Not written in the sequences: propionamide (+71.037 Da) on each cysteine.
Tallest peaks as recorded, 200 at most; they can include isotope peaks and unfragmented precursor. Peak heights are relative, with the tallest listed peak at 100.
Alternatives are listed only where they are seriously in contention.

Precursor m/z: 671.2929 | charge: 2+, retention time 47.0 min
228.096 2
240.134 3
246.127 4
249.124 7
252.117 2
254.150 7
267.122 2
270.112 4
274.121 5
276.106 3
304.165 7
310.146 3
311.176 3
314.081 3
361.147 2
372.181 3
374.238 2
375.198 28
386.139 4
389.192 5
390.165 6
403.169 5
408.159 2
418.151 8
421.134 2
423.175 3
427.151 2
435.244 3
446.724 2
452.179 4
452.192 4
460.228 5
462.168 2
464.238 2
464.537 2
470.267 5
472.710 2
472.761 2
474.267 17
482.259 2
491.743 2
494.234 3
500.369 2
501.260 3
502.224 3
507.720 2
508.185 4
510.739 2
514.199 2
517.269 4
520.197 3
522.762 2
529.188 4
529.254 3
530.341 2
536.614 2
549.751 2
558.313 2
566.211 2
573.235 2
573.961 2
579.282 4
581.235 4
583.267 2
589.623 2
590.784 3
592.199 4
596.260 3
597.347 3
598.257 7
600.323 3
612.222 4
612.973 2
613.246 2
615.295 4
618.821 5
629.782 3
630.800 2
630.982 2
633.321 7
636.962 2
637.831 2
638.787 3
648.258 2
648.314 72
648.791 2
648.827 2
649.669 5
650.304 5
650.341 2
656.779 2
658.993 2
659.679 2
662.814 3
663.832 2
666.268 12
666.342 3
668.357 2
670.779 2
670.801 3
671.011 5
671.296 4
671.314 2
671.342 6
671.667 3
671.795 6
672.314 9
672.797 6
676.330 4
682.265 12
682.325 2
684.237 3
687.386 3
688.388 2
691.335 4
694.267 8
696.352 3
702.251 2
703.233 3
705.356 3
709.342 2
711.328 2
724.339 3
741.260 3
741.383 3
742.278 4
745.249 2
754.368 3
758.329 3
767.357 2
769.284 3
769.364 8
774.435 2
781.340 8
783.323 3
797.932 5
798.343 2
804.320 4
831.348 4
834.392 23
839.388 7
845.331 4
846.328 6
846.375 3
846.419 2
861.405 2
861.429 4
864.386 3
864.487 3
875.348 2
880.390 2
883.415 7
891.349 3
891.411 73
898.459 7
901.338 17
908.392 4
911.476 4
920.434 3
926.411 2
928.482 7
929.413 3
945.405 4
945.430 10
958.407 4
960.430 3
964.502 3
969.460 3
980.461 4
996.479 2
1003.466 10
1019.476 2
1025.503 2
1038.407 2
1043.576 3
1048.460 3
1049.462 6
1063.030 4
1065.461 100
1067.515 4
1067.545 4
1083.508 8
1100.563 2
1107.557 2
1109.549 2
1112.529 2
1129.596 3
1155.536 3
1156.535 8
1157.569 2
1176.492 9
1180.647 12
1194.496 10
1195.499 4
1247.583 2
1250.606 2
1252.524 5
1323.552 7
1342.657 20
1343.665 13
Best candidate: FECGWCVAER
Probability: 0.99
Could also be: none in contention
Chemical formula: C58H84N16O17S2
Intensity explained: 37%
Cleavages seen: 8 of 9
Protein's organism: Homo sapiens
Precursor neutral mass: 1340.571 Da
Order taken from the database: E9-R10
Identified fragments: 304.165 = y2, 375.198 = y3, 474.267 = y4, 648.314 = y5, 834.392 = y6, 891.411 = y7, 1065.461 = y8, 1194.496 = y9, 508.185 = b4, 694.267 = b5, 1038.407 = b8, 1176.492 = y9-H2O, 249.124 = a2, 423.175 = a3, 666.268 = a5, 246.127 = int. CV-CO, 274.121 = int. CV, 418.151 = int. CGW, 592.199 = int. CGWC, 1195.499 = y9 13C

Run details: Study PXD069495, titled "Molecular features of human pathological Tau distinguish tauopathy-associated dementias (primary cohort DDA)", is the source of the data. The sample material stems from Homo sapiens. The sample: material: cerebral cortex; clinical group: chronic traumatic encephalopathy; extract: sarkosyl-insoluble fraction. Digestion of the proteins employed trypsin. Run on timsTOF Pro.